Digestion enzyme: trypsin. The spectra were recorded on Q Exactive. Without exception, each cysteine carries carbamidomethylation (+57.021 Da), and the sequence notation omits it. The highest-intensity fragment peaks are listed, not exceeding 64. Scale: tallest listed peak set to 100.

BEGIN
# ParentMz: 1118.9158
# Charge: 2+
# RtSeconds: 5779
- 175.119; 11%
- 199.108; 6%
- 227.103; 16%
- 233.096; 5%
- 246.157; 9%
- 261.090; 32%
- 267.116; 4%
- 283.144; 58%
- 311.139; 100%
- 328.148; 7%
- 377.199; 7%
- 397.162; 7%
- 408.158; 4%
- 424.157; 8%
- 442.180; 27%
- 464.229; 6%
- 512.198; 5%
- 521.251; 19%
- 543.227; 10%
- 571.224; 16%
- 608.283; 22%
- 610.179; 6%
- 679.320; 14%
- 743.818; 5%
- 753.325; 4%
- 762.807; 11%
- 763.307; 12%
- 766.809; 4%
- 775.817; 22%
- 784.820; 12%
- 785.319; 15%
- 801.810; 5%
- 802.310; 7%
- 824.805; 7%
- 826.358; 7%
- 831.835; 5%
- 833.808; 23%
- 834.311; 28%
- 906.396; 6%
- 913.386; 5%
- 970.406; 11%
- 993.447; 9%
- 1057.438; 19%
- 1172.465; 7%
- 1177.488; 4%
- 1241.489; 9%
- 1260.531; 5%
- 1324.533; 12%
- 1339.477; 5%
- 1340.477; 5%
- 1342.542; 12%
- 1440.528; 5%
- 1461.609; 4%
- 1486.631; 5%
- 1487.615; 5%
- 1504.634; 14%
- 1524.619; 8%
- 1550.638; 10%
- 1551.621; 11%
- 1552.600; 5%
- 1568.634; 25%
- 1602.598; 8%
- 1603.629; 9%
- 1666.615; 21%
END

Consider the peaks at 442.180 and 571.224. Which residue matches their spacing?
That is a gap of 129.044, so it matches glutamate (E) (residue mass 129.043).

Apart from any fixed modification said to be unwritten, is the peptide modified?
Yes, the peptide carries phosphorylation on S8 and oxidation on M13.

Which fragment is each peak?
| m/z | ion |
|---|---|
| 175.119 | y1 |
| 246.157 | y2 |
| 377.199 | y3 |
| 464.229 | y4 |
| 521.251 | y5 |
| 608.283 | y6 |
| 679.320 | y7 |
| 826.358 | y8 |
| 913.386 | y9 |
| 970.406 | y10 |
| 1057.438 | y11 |
| 1172.465 | y12 |
| 1339.477 | y13 |
| 1440.528 | y14 |
| 1666.615 | y16 |
| 833.808 | y16^2 |
| 311.139 | b2 |
| 442.180 | b3 |
| 571.224 | b4 |
| 993.447 | y11-CH4SO |
| 1241.489 | y13-H3PO4 |
| 1342.542 | y14-H3PO4 |
| 1568.634 | y16-H3PO4 |
| 784.820 | y16-H3PO4^2 |
| 801.810 | y16-CH4SO^2 |
| 824.805 | y16-H2O^2 |
| 283.144 | a2 |
| 543.227 | a4 |
| 199.108 | internal-EP-CO |
| 227.103 | internal-EP |
| 233.096 | internal-ME-CO |
| 261.090 | internal-ME |
| 328.148 | internal-PET |
| 424.157 | internal-YME |
| 610.179 | internal-PETS[Phospho]D |
| 785.319 | y16-H3PO4^2+i |
| 802.310 | y16-CH4SO^2+i |
| 834.311 | y16^2+i |
| 1340.477 | y13+i |

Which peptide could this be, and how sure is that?
* FYMEPETS[Phospho]DSGSM[Oxidation]ASGSMAR: 98%

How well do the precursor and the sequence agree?
Theoretical m/z = 1118.9153, thus error = +0.5 ppm.

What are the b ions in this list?
b2, b3 and b4.

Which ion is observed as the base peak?
The ion observed at m/z 311.139 is b2. It represents the first 2 residues (FY), charge 1+.